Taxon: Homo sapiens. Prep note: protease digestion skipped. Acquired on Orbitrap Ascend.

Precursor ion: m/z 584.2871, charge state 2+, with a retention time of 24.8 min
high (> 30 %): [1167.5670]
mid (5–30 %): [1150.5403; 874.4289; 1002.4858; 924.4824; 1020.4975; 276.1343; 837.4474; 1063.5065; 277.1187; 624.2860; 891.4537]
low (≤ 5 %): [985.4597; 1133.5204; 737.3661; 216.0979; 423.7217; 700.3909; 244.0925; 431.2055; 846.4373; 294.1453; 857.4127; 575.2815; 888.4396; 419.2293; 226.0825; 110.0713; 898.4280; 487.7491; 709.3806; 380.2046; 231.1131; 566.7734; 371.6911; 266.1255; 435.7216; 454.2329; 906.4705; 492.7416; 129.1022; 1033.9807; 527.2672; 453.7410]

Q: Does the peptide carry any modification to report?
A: No, none to report.

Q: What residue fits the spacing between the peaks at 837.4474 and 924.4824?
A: Subtraction gives 87.0350, which matches the residue mass of serine (S) (87.0320).

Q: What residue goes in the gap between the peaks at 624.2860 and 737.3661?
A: The step is 113.0801; leucine or isoleucine (L/I) has residue mass 113.0841 and matches it.

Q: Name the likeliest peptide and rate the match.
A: NESHRLHQF
Estimated probability: 0.99

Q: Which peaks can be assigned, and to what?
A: 110.0713 [imm H], 216.0979 [a2], 226.0825 [b2-H2O], 244.0925 [b2], 266.1255 [int. HQ], 276.1343 [y2-H2O], 277.1187 [y2-NH3], 294.1453 [y2], 419.2293 [y6(2+)], 431.2055 [y3], 453.7410 [y7-H2O(2+)], 454.2329 [y7-NH3(2+)], 492.7416 [b8-H2O(2+)], 527.2672 [y8(2+)], 575.2815 [prec-H2O(2+)], 624.2860 [b5], 700.3909 [y5], 737.3661 [b6], 837.4474 [y6], 846.4373 [a7], 857.4127 [b7-NH3], 874.4289 [b7], 906.4705 [y7-H2O], 924.4824 [y7], 985.4597 [b8-NH3], 1002.4858 [b8], 1167.5670 [prec]

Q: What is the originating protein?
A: Spectrin alpha chain, non-erythrocytic 1 (SPTAN1, Q13813), residues 1761 to 1769.

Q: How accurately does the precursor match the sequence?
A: With a calculated m/z of 584.2863, the error comes to +1.3 ppm.

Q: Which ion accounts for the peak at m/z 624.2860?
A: m/z 624.2860: b5, the first 5 residues (NESHR), charge 1+.